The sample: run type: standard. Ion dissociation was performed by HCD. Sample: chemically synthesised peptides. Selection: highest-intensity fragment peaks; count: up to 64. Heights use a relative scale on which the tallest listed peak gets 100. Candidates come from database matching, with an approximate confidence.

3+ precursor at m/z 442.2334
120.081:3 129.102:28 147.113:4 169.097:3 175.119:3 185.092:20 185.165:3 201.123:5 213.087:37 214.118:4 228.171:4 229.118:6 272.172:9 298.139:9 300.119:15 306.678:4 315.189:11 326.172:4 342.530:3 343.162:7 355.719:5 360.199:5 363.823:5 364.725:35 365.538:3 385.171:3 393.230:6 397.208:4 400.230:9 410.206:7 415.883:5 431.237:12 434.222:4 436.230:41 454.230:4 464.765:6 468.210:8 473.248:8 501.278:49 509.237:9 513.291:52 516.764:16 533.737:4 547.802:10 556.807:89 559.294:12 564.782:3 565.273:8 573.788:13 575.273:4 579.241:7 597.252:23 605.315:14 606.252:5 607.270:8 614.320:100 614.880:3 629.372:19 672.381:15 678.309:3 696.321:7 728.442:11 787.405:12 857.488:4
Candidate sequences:
1. PDSPAEVKTQPR [confident]
Modified residues: none; Formula: C56H93N17O20; Error: +0.1 ppm; Share of listed intensity explained: 74%; Precursor neutral mass: 1323.678 Da
Identified fragments: 169.097 int PA, 175.119 y1, 185.092 a2, 201.123 int EV-CO, 213.087 b2, 228.171 int VK, 229.118 int EV, 272.172 y2, 298.139 int PAE, 300.119 b3, 306.678 y5-NH3 2+, 315.189 y5 2+, 342.530 y9 3+, 355.719 y6-H2O 2+, 364.725 y6 2+, 385.171 int SPAE, 397.208 int PAEV, 400.230 y3, 436.230 precursor-H2O 3+, 454.230 b9-H2O 2+, 464.765 y8 2+, 468.210 b5, 501.278 y4, 513.291 y9 2+, 547.802 y10-H2O 2+, 556.807 y10 2+, 579.241 b6-H2O, 597.252 b6, 605.315 y11-H2O 2+, 614.320 y11 2+, 629.372 y5, 678.309 b7-H2O, 696.321 b7, 728.442 y6, 857.488 y7